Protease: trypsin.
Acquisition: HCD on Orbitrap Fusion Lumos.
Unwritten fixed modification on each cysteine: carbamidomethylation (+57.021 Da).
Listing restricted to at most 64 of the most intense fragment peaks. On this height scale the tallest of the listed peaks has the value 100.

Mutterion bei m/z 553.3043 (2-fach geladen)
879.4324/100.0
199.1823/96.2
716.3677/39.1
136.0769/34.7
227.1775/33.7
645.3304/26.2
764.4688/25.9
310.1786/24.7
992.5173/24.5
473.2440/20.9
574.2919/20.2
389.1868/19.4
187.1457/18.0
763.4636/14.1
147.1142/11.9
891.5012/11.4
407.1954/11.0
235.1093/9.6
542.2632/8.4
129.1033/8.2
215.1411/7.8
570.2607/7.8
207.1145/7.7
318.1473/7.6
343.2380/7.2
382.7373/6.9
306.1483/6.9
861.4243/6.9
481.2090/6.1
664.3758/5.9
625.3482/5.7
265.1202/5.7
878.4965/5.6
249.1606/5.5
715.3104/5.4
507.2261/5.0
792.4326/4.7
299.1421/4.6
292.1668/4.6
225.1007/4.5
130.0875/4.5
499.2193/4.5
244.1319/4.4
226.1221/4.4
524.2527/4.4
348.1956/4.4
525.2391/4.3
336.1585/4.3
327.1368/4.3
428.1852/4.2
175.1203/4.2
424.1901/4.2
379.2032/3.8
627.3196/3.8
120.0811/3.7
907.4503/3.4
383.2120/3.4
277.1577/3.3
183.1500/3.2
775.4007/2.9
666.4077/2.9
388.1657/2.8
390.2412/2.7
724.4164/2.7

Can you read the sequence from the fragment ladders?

Neutral mass 1104.594 Da (precursor m/z 553.3043, 2+).

Here is the y series, read from the C-terminus and starting from water plus a proton (19.018):
y1 147.1142: +128.0964 = K
y2 310.1786: +163.0644 = Y
y3 473.2440: +163.0654 = Y
y4 574.2919: +101.0479 = T
y5 645.3304: +71.0385 = A
y6 716.3677: +71.0373 = A
y7 879.4324: +163.0647 = Y
y8 992.5173: +113.0849 = L/I
Step from the last y ion to MH+: 113.08 = L/I

We read the b series from the N-terminus, starting from a proton (1.007):
b2 227.1775: +226.1702 = a gap consistent with L/I + L/I
b3 390.2412: +163.0637 = Y

Matched peptide: ILYAATYYK. Calculated mass: 1104.586 Da. Note that the steps do not separate L from I.

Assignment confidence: very high, 99%
Fragment ions: {"y7": 879.4324, "a2": 199.1823, "y6": 716.3677, "Imm-Y": 136.0769, "b2": 227.1775, "y5": 645.3304, "y2": 310.1786, "y8": 992.5173, "y3": 473.2440, "y4": 574.2919, "y1": 147.1142, "int(YAAT)": 407.1954, "int(YA)": 235.1093, "y1-H2O": 129.1033, "int(YA-CO)": 207.1145, "int(ATY-H2O)": 318.1473, "int(YAA)": 306.1483, "y7-H2O": 861.4243, "int(TY)": 265.1202, "int(LY-CO)": 249.1606, "int(YY-CO)": 299.1421, "y2-H2O": 292.1668, "y1-NH3": 130.0875, "int(ATYY)": 499.2193, "int(AAT)": 244.1319, "int(AAT-H2O)": 226.1221, "int(LYA)": 348.1956, "int(ATY)": 336.1585, "int(YY)": 327.1368, "int(TYY)": 428.1852, "y5-H2O": 627.3196, "int(LY)": 277.1577, "b3": 390.2412}